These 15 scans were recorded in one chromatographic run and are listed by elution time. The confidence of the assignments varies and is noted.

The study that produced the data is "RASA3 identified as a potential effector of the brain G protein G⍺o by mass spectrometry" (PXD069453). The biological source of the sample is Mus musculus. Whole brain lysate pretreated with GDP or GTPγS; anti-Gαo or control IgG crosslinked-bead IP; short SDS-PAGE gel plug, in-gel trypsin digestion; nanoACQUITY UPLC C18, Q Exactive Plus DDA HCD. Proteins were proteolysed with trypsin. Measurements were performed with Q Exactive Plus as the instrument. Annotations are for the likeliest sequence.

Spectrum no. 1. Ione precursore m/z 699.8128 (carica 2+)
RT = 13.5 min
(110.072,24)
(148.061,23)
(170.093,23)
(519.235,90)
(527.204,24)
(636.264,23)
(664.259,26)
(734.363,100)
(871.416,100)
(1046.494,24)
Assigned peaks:
imm. H	110.072
y4	519.235
b5	527.204
a6	636.264
b6	664.259
y6	734.363
y7	871.416
Leading candidate: NMSGHHSKPC(cam)SR via the M+1 peak [0.80]

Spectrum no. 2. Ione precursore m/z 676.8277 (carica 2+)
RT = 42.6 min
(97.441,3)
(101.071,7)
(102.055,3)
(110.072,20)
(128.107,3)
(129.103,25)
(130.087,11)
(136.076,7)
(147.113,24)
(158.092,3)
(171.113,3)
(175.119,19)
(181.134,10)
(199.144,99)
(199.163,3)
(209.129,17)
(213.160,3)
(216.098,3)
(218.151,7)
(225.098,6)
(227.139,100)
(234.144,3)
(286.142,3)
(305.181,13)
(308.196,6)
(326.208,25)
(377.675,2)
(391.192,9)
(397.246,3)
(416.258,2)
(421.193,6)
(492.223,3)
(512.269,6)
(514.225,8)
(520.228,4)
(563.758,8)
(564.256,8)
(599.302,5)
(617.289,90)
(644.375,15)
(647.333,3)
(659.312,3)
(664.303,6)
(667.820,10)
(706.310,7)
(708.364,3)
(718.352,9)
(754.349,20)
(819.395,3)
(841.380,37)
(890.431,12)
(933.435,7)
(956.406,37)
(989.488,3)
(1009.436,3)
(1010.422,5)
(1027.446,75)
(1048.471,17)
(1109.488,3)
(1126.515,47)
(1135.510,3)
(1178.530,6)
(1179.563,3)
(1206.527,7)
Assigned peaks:
imm. E	102.055
imm. H	110.072
y1-NH3	158.092
internal VA	171.113
y1	175.119
a2	199.144
b2-H2O	209.129
internal LV	213.160
internal SH	225.098
b2	227.139
internal VAD	286.142
b3-H2O	308.196
b3	326.208
y6^2	377.675
y3	391.192
b4	397.246
y7^2	421.193
b5	512.269
y9^2	514.225
y4	520.228
y10^2	563.758
y10^2+i	564.256
b6	599.302
y5	617.289
prec-H2O^2	667.820
b7-H2O	718.352
y6	754.349
y7	841.380
y8	956.406
y9-H2O	1009.436
y9-NH3	1010.422
y9	1027.446
y10-NH3	1109.488
y10	1126.515
b11	1178.530
Leading candidate: (ac)-ALVADSHPESER [0.70]

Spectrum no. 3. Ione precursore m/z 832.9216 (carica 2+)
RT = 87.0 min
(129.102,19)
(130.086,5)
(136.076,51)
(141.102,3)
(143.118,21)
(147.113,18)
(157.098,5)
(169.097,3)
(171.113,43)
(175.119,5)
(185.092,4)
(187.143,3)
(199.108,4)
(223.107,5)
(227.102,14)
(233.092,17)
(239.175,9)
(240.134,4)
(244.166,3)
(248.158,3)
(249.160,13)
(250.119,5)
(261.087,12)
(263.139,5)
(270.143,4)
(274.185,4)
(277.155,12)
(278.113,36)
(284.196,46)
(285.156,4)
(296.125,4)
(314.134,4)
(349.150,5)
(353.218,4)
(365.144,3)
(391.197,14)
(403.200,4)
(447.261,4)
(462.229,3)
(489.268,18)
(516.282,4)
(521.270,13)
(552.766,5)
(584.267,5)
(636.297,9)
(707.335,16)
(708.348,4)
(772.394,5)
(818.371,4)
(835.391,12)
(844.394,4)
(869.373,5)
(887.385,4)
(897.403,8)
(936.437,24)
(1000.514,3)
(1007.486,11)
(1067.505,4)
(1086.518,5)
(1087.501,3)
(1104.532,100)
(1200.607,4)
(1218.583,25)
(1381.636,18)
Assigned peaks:
y1-H2O	129.102
y1-NH3	130.086
imm. Y	136.076
internal PA-CO	141.102
a2	143.118
y1	147.113
internal PA	169.097
b2	171.113
internal IY-CO	249.160
internal YN-CO	250.119
internal PAT	270.143
internal IY	277.155
internal YN	278.113
b3	284.196
internal IYN	391.197
b4	447.261
y4	521.270
y10^2	552.766
internal PATQAD	584.267
y5	636.297
y6	707.335
y7-NH3	818.371
y7	835.391
y8	936.437
y9	1007.486
y10-H2O	1086.518
y10-NH3	1087.501
y10	1104.532
y11	1218.583
y12	1381.636
Leading candidate: AVIYNPATQADW(ox)TAK [0.70]

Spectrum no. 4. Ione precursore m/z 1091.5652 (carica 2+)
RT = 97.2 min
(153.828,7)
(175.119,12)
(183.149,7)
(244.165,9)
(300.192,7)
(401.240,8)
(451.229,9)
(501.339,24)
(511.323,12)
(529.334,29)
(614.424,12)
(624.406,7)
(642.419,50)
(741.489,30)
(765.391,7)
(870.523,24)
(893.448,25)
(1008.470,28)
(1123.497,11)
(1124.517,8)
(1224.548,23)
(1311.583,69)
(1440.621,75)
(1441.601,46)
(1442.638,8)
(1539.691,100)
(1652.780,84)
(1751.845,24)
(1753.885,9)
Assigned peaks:
y1	175.119
internal SLV	300.192
internal TSLV	401.240
y3	451.229
a5	501.339
b5-H2O	511.323
b5	529.334
a6	614.424
b6-H2O	624.406
b6	642.419
b7	741.489
y6	765.391
b8	870.523
y7	893.448
y8	1008.470
y9	1123.497
y10	1224.548
y11	1311.583
y12	1440.621
y13	1539.691
y14	1652.780
y15	1751.845
Leading candidate: KTSLVIVESTDDQSQVFER via the M+1 peak [0.90]
Modifications: none; Backbone bonds with an ion: 12 of 18; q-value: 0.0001; From protein: Ankyrin-2 (Ank2, Q8C8R3); Location: 3784-3802; Residues the ladder does not order: K1-L4, S14-V16, F17-E18

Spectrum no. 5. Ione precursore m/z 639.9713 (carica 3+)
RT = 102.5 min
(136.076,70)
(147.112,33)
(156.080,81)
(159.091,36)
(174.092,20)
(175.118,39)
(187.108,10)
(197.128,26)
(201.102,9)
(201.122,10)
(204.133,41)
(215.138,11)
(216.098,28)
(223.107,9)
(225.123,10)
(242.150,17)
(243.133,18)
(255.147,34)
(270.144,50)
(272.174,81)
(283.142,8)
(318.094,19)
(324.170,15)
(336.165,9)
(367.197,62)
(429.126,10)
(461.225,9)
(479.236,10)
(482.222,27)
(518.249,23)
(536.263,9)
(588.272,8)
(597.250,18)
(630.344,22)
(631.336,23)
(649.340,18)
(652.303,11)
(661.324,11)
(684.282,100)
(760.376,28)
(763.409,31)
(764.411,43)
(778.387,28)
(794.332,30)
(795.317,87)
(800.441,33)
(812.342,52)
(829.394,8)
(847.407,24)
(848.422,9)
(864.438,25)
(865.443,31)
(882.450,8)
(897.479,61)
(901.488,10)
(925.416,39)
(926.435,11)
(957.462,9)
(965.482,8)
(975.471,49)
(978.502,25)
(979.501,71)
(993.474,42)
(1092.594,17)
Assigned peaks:
imm. Y	136.076
y1	147.112
imm. W	159.091
y2-NH3	187.108
a1	201.102
y2	204.133
internal LE-CO	215.138
internal SQ	216.098
internal LE-H2O	225.123
internal QI	242.150
internal LE	243.133
internal SDD	318.094
b2-H2O	324.170
y3	367.197
b3-H2O	461.225
b3	479.236
y4	482.222
b4-H2O	518.249
b4	536.263
y5	597.250
b5-H2O	631.336
b5	649.340
b11^2	661.324
y6	684.282
b6-H2O	760.376
b6	778.387
y7-H2O	794.332
y7-NH3	795.317
y7	812.342
b7-H2O	847.407
y8	925.416
a8	965.482
b8-H2O	975.471
b8	993.474
Leading candidate: (ac)-WLHGLESQIQSDDYGK [0.85]
Modifications: acetylation on the N-terminus; Backbone bonds with an ion: 12 of 15; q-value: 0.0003; From protein: Spectrin beta chain, non-erythrocytic 1 (Sptbn1, Q62261); Location: 1395-1410; Residues the ladder does not order: W1-H3, S7-Q8

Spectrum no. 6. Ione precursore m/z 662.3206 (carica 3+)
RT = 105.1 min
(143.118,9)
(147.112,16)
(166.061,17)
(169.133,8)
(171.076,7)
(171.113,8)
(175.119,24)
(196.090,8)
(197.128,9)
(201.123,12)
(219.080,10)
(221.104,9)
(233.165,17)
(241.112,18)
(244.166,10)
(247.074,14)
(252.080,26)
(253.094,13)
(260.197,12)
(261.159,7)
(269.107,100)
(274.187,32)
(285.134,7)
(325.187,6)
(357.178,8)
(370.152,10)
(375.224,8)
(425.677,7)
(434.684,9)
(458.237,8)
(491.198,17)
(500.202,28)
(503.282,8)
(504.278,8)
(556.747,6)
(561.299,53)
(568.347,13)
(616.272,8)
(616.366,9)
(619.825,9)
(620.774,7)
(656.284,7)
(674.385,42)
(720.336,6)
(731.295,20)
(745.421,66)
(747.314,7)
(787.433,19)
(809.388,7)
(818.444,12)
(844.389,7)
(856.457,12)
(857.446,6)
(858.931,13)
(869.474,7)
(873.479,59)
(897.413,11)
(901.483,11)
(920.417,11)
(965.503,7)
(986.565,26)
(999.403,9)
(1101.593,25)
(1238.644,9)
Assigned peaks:
internal LG-CO	143.118
internal LG	171.113
y1	175.119
a2	241.112
internal HD	253.094
b2	269.107
y2	274.187
internal DIQ	357.178
b3	370.152
b8-H2O^2	491.198
b8^2	500.202
y4	504.278
b9^2	556.747
y5	561.299
y11^2	619.825
b10^2	620.774
y6	674.385
y7	745.421
b6	747.314
y8-NH3	856.457
y15^2	858.931
y8	873.479
b16-NH3^2	897.413
y9	986.565
b8	999.403
y10	1101.593
y11	1238.644
Leading candidate: MHTTFEHDIQALGTQ(deam)VR [0.98]
Modifications: deamidation on Q15; Backbone bonds with an ion: 12 of 16; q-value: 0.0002; From protein: Spectrin beta chain, non-erythrocytic 1 (Sptbn1, Q62261); Location: 1845-1861; Residues the ladder does not order: M1-H2, T4-E6, T14-Q15

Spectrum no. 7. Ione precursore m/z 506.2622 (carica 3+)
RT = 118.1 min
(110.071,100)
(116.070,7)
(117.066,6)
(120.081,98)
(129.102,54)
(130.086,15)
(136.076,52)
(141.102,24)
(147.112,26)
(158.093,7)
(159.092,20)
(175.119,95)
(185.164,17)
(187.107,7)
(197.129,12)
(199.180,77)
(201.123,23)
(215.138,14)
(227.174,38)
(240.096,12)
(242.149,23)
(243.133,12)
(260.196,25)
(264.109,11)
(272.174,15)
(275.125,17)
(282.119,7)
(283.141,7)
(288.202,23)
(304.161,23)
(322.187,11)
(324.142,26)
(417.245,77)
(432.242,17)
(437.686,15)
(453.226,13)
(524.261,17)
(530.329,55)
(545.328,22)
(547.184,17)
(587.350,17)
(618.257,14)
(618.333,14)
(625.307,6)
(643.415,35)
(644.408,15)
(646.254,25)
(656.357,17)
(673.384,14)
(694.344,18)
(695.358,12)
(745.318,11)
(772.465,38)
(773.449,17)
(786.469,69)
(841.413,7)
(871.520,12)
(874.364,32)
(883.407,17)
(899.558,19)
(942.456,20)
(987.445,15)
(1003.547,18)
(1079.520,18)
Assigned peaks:
imm. H	110.071
a2	117.066
y1-NH3	158.093
y1	175.119
b3-H2O	264.109
b3	282.119
y2	304.161
y3	417.245
b8^2	437.686
y4	530.329
b5	547.184
a6	618.257
y10^2	618.333
y5	643.415
b6	646.254
b7	745.318
y7	871.520
b8	874.364
b9	987.445
Leading candidate: SGHDQVVELLLER with a sodium ion in place of a proton (+21.982 Da); the site is not settled [0.90]
From protein: Ankyrin-2 (Ank2, Q8C8R3); Location: 309-321

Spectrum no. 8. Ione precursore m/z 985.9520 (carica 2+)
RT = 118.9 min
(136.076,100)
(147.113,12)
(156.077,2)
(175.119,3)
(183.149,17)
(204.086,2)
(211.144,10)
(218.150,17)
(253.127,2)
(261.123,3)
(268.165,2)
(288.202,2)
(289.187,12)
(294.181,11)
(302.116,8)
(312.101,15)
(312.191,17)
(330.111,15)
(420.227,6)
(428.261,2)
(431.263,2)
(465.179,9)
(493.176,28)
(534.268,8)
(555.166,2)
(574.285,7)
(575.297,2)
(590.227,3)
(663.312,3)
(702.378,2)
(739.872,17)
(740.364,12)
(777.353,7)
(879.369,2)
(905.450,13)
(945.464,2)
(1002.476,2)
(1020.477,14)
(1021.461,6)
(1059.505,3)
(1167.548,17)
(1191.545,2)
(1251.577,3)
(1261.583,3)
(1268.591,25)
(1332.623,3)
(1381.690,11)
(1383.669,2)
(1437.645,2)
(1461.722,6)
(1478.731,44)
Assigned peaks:
imm. Y	136.076
y1	147.113
internal PL-CO	183.149
internal PL	211.144
y2	218.150
internal YP	261.123
y3	289.187
internal PLT-H2O	294.181
a3	302.116
b3-H2O	312.101
internal PLT	312.191
b3	330.111
y4	420.227
a4	465.179
b4	493.176
y5	534.268
internal PLTFD	574.285
b5	590.227
y6	663.312
internal PLTFDK	702.378
y13^2	739.872
y7	777.353
y8	905.450
y9-H2O	1002.476
y9	1020.477
y10	1167.548
y11-NH3	1251.577
y11	1268.591
y12	1381.690
b12	1437.645
y13	1478.731
Leading candidate: C(pyrocam)SVYPLTFDKNENMAAK [0.70]

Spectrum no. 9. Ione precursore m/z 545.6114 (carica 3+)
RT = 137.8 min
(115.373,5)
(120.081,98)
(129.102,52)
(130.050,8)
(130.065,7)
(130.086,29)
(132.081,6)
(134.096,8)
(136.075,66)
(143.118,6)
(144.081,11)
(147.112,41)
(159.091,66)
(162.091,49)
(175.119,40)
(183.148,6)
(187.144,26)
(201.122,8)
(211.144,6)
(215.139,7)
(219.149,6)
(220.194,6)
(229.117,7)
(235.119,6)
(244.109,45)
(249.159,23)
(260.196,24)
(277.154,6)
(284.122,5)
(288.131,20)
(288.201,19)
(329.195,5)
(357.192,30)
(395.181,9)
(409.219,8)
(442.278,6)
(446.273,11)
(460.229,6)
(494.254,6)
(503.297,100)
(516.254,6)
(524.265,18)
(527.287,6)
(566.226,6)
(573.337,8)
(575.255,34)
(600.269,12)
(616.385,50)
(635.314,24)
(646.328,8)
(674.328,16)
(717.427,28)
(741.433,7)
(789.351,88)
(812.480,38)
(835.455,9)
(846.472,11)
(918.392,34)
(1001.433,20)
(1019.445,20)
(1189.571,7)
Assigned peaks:
imm. F	120.081
y1-H2O	129.102
y1-NH3	130.086
y1	147.112
imm. W	159.091
a1	162.091
internal TI-CO	187.144
internal TI	215.139
internal GW	244.109
y2	260.196
b4^2	288.131
internal IGW	357.192
b6^2	395.181
y3	446.273
b3	460.229
y4	503.297
b4	575.255
y5	616.385
a5	646.328
b5	674.328
y6	717.427
b6	789.351
y7	846.472
b7	918.392
b8-H2O	1001.433
b8	1019.445
Leading candidate: (ac)-FNRDVDETIGWIK [0.80]

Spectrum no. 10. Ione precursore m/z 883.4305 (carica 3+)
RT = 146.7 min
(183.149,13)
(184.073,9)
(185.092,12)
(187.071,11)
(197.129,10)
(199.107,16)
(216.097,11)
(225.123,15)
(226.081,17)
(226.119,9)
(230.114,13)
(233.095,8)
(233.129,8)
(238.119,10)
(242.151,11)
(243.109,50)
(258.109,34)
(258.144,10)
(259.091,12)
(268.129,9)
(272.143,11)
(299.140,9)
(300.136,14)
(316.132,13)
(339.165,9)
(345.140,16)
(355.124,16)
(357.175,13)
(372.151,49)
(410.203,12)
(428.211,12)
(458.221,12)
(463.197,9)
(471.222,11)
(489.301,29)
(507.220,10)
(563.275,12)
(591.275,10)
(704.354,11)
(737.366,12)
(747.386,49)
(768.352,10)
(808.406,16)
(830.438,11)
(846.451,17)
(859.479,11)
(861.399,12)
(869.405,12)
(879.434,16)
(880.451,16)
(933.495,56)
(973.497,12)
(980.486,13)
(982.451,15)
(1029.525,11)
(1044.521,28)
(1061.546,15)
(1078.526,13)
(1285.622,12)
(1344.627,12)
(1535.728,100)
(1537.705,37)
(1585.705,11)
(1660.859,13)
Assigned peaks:
internal SGA	216.097
b2-NH3	226.081
b2	243.109
internal GAE	258.109
internal LSG	258.144
internal QEV-H2O	339.165
internal SGAE	345.140
b3-NH3	355.124
internal QEV	357.175
b3	372.151
b4	471.222
b10-NH3	982.451
y19-H2O^2	1044.521
y9	1078.526
y13	1535.728
Leading candidate: NQEVALSGAELPC(cam)TVESVEEAMKR via the M+1 peak [0.60]

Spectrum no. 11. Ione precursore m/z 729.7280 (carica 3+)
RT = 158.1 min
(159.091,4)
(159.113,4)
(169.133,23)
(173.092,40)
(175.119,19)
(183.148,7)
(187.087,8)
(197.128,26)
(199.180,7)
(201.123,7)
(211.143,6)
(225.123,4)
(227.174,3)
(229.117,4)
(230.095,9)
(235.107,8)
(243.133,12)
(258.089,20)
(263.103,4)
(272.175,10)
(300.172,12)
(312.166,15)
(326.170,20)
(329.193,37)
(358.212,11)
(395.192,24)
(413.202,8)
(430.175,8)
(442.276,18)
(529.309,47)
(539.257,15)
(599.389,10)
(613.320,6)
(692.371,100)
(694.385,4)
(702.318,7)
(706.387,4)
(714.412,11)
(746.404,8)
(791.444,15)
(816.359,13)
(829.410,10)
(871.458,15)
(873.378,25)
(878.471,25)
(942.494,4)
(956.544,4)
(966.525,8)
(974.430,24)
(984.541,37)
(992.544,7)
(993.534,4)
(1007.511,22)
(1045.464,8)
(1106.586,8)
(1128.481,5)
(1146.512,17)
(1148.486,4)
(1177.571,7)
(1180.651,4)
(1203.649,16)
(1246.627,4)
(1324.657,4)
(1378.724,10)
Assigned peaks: no ion series assigned
Leading candidate: unknown

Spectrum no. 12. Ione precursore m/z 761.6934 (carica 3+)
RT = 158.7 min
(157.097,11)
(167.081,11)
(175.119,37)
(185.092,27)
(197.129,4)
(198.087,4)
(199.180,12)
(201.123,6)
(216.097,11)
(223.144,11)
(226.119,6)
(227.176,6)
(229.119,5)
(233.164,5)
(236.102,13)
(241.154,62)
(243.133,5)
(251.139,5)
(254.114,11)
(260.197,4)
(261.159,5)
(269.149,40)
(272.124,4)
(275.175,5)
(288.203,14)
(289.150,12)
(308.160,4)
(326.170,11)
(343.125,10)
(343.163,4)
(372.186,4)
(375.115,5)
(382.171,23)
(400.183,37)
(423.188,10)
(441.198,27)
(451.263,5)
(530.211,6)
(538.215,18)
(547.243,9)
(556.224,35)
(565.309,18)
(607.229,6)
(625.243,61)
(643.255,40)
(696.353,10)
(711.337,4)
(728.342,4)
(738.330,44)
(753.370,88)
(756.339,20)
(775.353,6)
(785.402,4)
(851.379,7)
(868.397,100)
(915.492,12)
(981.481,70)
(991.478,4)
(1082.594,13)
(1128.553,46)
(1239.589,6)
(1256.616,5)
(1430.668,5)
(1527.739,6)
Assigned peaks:
internal PS-CO	157.097
internal PS-H2O	167.081
y1	175.119
internal PS	185.092
internal SQ-H2O	198.087
internal SL	201.123
internal SQ	216.097
internal LD	229.119
internal FL-CO	233.164
a2	241.154
b2-H2O	251.139
internal PSS-H2O	254.114
internal FL	261.159
b2	269.149
internal PSS	272.124
y2	288.203
b3-H2O	308.160
b3	326.170
internal GDDS	375.115
internal PSSQ	400.183
b4-H2O	423.188
b4	441.198
y3	451.263
b5-H2O	538.215
b5	556.224
y4	565.309
b6-H2O	625.243
b6	643.255
y5	696.353
a7	728.342
b7-H2O	738.330
y6	753.370
b7	756.339
y7-NH3	851.379
y7	868.397
y8	981.481
y9	1128.553
y10-NH3	1239.589
y10	1256.616
y12	1430.668
Leading candidate: (+26)-ELGDDSLPSSQFLDGMNYLR [0.90]
Modifications: an acetaldehyde adduct on the N-terminus; Backbone bonds with an ion: 17 of 19; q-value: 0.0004; From protein: Ankyrin-2 (Ank2, Q8C8R3); Location: 869-888; Residues the ladder does not order: E1-L2

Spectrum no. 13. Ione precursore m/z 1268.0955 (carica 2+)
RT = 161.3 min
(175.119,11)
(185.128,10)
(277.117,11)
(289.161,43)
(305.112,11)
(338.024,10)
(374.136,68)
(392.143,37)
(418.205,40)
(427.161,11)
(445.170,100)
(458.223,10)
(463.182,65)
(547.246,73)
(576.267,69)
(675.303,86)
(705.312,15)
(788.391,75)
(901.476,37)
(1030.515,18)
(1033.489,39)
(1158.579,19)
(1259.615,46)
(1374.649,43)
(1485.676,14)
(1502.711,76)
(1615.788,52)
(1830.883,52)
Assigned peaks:
y1	175.119
internal AL	185.128
a2	277.117
y2	289.161
b2	305.112
b3-H2O	374.136
b3	392.143
y3	418.205
b4-H2O	445.170
internal LESQ	458.223
b4	463.182
y4	547.246
b5	576.267
y5	675.303
b6	705.312
y6	788.391
y7	901.476
y8	1030.515
b9	1033.489
y9	1158.579
y10	1259.615
y11	1374.649
y12-NH3	1485.676
y12	1502.711
y13	1615.788
y15	1830.883
Leading candidate: (ac)-DFSALESQLQDTQELLQEENR [0.90]
Modifications: acetylation on the N-terminus; Backbone bonds with an ion: 18 of 20; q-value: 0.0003; From protein: Myosin-9 (Myh9, Q8VDD5); Location: 1302-1322; Residues the ladder does not order: D1-F2, S7-Q8

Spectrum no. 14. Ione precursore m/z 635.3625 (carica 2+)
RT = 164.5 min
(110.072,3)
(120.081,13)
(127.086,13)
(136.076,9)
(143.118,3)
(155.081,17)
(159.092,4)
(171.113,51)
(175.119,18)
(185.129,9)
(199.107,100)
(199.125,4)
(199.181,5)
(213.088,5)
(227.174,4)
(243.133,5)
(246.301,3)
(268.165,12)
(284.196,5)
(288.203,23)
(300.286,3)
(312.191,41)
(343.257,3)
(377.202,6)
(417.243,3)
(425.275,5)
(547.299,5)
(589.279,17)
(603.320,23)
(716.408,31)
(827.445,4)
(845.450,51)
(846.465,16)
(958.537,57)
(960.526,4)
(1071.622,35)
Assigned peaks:
imm. W	159.092
a2	171.113
y1	175.119
internal AL	185.129
b2	199.107
internal LL-CO	199.181
internal LL	227.174
internal LE	243.133
a3	284.196
y2	288.203
b3	312.191
y3	417.243
b4	425.275
y4	603.320
y5	716.408
y6-H2O	827.445
y6	845.450
y7	958.537
y8	1071.622
Leading candidate: (+26)-TALLELWELR [0.75]

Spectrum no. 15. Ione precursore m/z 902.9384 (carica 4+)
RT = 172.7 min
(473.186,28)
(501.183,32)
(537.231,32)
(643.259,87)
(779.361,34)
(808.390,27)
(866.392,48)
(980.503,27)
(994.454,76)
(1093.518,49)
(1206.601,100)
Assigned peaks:
y4	537.231
y6	779.361
y7	866.392
y8	994.454
y9	1093.518
y10	1206.601
Leading candidate: LSSANTSYLMGN(deam)LEEISSFQQVLVQSLEEC(cam)TK via the M+2 peak [0.15]; or LSSAN(deam)TSYLMGNLEEISSFQQVLVQSLEEC(cam)TK via the M+2 peak [0.15]; or LSSANTSYLMGNLEEISSFQQVLVQSLEEC(cam)TK via the M+3 peak [0.15]
Deamidation and a 13C precursor both add about 1 Da.